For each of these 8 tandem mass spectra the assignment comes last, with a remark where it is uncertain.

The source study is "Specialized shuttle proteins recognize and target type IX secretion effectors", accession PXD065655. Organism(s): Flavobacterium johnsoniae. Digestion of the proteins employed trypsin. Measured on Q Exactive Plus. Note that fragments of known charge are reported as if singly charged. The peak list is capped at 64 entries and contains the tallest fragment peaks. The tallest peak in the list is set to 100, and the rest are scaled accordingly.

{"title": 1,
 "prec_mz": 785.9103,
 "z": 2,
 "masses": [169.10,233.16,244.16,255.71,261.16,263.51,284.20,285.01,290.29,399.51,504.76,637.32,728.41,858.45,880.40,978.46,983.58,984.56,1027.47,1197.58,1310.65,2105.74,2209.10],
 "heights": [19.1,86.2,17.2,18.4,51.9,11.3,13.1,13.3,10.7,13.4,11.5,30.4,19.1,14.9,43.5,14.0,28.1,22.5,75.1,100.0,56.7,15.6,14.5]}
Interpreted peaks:
y5: 637.32
y7: 880.40
y8: 1027.47
y10: 1197.58
y11: 1310.65
b2: 261.16
a2: 233.16
LLG internal: 284.20
Peptide: FLLGLFENPYTEK - 0.90
Residues the ladder does not order: F1-L2, G4-L5, E7-N8, P9-K13

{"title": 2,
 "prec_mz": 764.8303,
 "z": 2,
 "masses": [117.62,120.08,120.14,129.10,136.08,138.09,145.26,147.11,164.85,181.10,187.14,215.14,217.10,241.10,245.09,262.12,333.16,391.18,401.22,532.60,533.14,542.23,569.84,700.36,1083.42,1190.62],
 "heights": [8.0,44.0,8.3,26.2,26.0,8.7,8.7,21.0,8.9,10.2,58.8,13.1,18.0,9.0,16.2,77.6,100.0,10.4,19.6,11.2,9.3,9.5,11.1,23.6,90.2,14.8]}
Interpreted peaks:
y1: 147.11
y3: 391.18
y10: 1083.42
b2: 262.12
b3: 333.16
y1-H2O: 129.10
b2-NH3: 245.09
Imm-F: 120.08
Peptide: FNAIGDNSDGFDEK - 0.90
Residues the ladder does not order: F1-N2, G5-F11, D12-E13

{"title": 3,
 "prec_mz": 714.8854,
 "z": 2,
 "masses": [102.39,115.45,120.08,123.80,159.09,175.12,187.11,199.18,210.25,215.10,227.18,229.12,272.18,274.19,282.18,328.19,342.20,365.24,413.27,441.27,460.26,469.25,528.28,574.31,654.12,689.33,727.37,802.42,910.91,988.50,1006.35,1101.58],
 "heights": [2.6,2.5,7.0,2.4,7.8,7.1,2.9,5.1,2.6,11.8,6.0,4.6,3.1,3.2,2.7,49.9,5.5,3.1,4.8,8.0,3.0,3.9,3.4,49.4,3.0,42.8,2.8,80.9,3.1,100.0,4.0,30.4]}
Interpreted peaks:
y1: 175.12
y2: 274.19
y3: 460.26
y5: 574.31
y6: 689.33
y7: 802.42
y8: 988.50
y9: 1101.58
b2: 215.10
b3: 328.19
b4: 441.27
a2: 187.11
a4: 413.27
IL-CO internal: 199.18
IL internal: 227.18
DI internal: 229.12
DIL internal: 342.20
DILW internal: 528.28
Imm-W: 159.09
Peptide: VDILWLDGGWVR - 0.99
Residues the ladder does not order: V1-D2

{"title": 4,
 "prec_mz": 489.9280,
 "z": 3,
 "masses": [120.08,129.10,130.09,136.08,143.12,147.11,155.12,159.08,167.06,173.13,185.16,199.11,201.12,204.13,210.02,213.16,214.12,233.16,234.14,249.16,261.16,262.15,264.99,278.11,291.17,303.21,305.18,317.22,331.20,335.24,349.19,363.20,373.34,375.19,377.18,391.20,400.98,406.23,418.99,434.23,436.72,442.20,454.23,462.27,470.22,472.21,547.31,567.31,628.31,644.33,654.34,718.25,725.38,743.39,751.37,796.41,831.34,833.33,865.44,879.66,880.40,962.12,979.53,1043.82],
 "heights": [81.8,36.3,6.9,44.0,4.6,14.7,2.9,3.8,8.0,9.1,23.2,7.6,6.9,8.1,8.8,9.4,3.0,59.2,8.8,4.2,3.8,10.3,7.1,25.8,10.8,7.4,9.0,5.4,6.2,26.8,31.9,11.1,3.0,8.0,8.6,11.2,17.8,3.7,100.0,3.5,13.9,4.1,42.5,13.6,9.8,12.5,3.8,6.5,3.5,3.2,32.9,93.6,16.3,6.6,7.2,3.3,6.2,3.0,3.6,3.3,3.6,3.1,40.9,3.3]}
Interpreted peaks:
y1: 147.11
y2: 234.14
y3: 291.17
y4: 454.23
y5: 567.31
y6: 654.34
y7: 725.38
y8: 796.41
y12 2+: 628.31
b2: 213.16
b7: 743.39
y1-H2O: 129.10
y1-NH3: 130.09
y9-H2O: 865.44
a2: 185.16
Imm-Y: 136.08
Peptide: VLKDESAASIYGSK - 0.99
Residues the ladder does not order: V1-L2, K3-S6

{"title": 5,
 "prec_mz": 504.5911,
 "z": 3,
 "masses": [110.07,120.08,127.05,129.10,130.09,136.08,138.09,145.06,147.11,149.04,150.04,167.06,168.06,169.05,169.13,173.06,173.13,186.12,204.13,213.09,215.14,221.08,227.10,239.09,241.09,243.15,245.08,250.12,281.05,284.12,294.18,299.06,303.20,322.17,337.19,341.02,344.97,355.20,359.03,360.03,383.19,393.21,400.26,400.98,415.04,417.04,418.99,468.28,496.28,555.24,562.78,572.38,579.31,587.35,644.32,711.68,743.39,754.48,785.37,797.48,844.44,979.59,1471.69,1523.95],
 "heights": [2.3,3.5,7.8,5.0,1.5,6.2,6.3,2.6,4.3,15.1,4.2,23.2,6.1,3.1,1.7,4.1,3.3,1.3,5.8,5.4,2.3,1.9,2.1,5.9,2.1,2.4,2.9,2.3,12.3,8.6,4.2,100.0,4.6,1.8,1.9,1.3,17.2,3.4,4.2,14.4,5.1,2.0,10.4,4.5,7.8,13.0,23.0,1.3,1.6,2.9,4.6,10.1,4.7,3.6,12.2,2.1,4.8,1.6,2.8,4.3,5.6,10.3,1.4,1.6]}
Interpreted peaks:
y1: 147.11
y2: 204.13
y3: 303.20
y4: 400.26
y6: 644.32
y7: 743.39
y8: 844.44
b2: 173.06
b6: 555.24
y1-H2O: 129.10
y1-NH3: 130.09
y2-H2O: 186.12
a2: 145.06
Peptide: GDPDAVLTVDEPVGK - 0.90
Residues the ladder does not order: G1-D2, P3-V6, D10-E11

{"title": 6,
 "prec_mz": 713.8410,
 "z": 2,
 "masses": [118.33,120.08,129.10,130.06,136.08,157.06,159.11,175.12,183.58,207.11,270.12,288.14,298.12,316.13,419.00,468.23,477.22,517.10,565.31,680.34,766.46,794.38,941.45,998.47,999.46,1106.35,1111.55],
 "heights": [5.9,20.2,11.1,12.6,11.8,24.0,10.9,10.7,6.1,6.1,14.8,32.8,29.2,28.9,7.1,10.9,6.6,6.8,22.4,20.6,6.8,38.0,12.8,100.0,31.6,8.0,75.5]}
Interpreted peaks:
y1: 175.12
y4: 565.31
y5: 680.34
y6: 794.38
y7: 941.45
y8: 998.47
y9: 1111.55
b2: 316.13
b2-H2O: 298.12
b4-H2O: 468.23
a2: 288.14
Imm-F: 120.08
Imm-Y: 136.08
Peptide: EWIGFNDYNLR - 0.99
Residues the ladder does not order: E1-W2, Y8-L10

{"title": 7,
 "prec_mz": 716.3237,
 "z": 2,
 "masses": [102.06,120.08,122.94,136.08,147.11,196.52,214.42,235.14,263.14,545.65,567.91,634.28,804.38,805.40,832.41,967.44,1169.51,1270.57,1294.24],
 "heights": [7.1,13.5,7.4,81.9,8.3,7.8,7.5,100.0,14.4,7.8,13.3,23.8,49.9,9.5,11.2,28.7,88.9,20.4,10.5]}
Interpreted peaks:
y5: 634.28
y7: 804.38
y8: 967.44
y10: 1169.51
b2: 263.14
a2: 235.14
Imm-E: 102.06
Imm-Y: 136.08
Peptide: YVSDYGLSENER - 0.90
Residues the ladder does not order: Y1-V2, S3-D4, G6-L7, S8-R12

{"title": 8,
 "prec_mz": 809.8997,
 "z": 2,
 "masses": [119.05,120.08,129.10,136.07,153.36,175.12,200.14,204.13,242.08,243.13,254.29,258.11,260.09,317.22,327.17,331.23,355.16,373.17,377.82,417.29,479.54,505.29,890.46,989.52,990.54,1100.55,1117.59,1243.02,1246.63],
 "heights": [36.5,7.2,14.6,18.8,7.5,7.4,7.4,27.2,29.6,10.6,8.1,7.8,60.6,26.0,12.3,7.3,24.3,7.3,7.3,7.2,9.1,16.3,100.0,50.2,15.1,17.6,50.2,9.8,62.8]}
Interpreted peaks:
y1: 175.12
b8: 890.46
Peptide: KIM(+15.99)GSIPM(+15.99)PADAAER - 0.60